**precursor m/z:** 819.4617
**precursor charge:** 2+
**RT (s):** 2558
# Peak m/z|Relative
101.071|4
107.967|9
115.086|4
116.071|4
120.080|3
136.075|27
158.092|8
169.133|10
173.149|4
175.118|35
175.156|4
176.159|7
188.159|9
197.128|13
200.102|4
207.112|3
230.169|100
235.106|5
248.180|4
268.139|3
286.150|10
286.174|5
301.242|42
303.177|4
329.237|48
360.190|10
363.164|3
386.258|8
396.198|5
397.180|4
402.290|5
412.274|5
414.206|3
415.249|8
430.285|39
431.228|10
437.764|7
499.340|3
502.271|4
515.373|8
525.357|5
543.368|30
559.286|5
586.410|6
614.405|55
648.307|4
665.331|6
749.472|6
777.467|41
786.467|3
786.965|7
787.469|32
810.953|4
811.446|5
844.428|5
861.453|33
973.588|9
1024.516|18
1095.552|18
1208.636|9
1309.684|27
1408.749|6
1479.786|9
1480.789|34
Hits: {"(+229.16)-VTLAYPVYAQQR": "firm, 99%"}
Modifications: a TMT 6/10/11-plex tag on the N-terminus; Formula: C73[13C]4H121N18[15N]O20; Error: -3.1 ppm; Explained intensity: 79%; Cleavages seen: 9 of 11; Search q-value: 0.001; Organism: Mus musculus; Precursor neutral mass: 1636.909 Da; Termini: one end was not made by the enzyme
Fragment assignments:
y1 175.118
y2 303.177
y4 502.271
y5 665.331
y7 861.453
y8 1024.516
y9 1095.552
y10 1208.636
y11 1309.684
b1 329.237
b2 430.285
b3 543.368
b4 614.405
b5 777.467
b7 973.588
y1-NH3 158.092
y2-NH3 286.150
y3-NH3 414.206
y5-NH3 648.307
y7-NH3 844.428
b2-H2O 412.274
b3-H2O 525.357
a1 301.242
a2 402.290
a3 515.373
a4 586.410
a5 749.472
p-NH3 2+ 810.953
internal PV-CO 169.133
internal PV 197.128
internal AQ 200.102
internal AY-CO 207.112
internal AY 235.106
internal TLA 286.174
internal YPV 360.190
internal YAQ 363.164
internal AYPV 431.228
internal PVYAQ 559.286
imm. Q 101.071
imm. Y 136.075
tag ion 230.169

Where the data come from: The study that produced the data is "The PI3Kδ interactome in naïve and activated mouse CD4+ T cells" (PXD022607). Sampled organism(s): Mus musculus. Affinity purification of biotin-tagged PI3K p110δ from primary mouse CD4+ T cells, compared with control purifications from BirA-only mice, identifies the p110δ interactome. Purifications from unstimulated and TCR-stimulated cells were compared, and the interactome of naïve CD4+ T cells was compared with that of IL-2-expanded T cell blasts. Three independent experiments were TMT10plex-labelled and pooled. Recorded for this sample: material: CD4+ T cell blasts; extract: streptavidin affinity purification; mixed: p110δ-AviTag vs control pull-down, unstimulated vs TCR-stimulated. Protein digestion was performed with trypsin. Precursors were fragmented using HCD; instrument: Q Exactive Plus.